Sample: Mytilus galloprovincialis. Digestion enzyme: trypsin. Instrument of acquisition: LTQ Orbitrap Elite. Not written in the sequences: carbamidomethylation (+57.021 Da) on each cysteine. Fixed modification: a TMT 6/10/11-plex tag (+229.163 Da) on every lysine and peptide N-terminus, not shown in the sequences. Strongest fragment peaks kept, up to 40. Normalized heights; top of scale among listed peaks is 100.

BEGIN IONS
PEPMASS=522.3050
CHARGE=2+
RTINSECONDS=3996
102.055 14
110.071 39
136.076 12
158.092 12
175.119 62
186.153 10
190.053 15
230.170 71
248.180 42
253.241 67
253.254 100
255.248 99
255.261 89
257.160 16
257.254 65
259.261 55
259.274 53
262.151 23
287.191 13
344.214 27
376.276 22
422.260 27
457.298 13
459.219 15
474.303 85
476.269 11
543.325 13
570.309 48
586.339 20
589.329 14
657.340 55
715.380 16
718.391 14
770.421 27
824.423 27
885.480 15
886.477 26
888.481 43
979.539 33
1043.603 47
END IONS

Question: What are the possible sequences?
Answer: GPAN[Deamidated]SLVR
Estimated confidence: very strong

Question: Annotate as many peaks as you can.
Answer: {"y4": 474.303, "intact tag": 230.170, "y1": 175.119, "b5": 657.340, "b4": 570.309, "p": 1043.603, "b6": 770.421, "y2-17": 257.160, "y5": 589.329, "b1": 287.191, "y1-17": 158.092}